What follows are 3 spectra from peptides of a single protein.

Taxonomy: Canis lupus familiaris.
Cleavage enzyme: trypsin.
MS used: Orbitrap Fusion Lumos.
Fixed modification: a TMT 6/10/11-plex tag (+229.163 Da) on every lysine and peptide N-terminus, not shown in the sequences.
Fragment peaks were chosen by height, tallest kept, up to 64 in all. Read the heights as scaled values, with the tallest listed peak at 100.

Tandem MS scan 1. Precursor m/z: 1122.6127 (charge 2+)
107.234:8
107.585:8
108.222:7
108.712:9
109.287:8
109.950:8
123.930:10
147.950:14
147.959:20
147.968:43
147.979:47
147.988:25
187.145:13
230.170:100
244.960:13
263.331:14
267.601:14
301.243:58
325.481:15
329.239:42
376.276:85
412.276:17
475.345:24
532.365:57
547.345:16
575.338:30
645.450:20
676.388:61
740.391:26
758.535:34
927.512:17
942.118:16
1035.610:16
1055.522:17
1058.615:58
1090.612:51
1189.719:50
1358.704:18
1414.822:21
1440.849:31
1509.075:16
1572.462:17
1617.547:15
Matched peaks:
230.170: whole tag
376.276: y1
676.388: b4-CH4SO
301.243: a1
532.365: y3
1090.612: parent-CH4SO++
1189.719: y9
329.239: b1
758.535: y5
1440.849: y12-CH4SO
575.338: b3-CH4SO
740.391: b4
475.345: y2
645.450: y4
412.276: b2-CH4SO
ID: VM(+15.99)YTPM(+15.99)APGNYLIGVK
Conf.: 0.99

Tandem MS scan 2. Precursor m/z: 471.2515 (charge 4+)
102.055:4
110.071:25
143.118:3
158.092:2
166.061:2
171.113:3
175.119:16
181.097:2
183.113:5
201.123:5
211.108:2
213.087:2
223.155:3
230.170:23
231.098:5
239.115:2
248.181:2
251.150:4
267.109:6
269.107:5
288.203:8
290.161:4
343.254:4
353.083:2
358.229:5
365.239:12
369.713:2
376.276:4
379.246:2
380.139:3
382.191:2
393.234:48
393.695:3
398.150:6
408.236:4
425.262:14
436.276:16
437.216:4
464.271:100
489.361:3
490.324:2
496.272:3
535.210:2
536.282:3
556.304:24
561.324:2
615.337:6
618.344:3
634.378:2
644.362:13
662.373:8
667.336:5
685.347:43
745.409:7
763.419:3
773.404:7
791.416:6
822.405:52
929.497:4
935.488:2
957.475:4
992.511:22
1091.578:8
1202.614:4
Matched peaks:
464.271: b2
822.405: y6
393.234: b1
685.347: y5
110.071: Imm-H
556.304: y4
230.170: whole tag
992.511: y8
436.276: a2
175.119: y1
425.262: y3
644.362: b4-H2O
365.239: a1
288.203: y2
1091.578: y9
662.373: b4
773.404: b5-H2O
791.416: b5
267.109: int. HE
398.150: int. HEM
667.336: y5-H2O
269.107: int. MH
231.098: int. TE
1202.614: y10-H2O
408.236: y3-NH3
437.216: int. GLHE
251.150: int. LH
929.497: b7-H2O
102.055: Imm-E
143.118: int. GL-CO
763.419: a5
223.155: int. LH-CO
380.139: int. HEM-H2O
171.113: int. GL
561.324: b3
634.378: a4
535.210: int. HEMH
213.087: int. TE-H2O
239.115: int. HE-CO
158.092: y1-NH3
935.488: y7
382.191: int. MHI
ID: YAPTEVGLHEMHIR
Conf.: 0.99

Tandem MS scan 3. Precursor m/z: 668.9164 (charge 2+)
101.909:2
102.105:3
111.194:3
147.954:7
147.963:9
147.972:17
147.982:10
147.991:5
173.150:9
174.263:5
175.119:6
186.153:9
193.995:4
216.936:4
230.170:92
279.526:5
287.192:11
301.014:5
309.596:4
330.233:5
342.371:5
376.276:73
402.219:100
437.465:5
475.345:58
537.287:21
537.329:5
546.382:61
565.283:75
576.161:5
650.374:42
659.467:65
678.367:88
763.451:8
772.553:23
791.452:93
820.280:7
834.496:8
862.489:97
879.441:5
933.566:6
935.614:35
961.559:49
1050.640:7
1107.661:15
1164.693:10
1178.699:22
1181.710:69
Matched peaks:
402.219: b2
862.489: b6
791.452: b5
230.170: whole tag
678.367: b4
565.283: b3
376.276: y1
659.467: y4
546.382: y3
475.345: y2
961.559: b7
650.374: a4
935.614: y6
772.553: y5
537.287: a3
287.192: b1
763.451: a5
834.496: a6
1050.640: y7
933.566: a7
330.233: y4++
ID: GDYILAVK
Conf.: 0.99

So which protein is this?
Filamin B (FLNB, A0A8C0PEU4).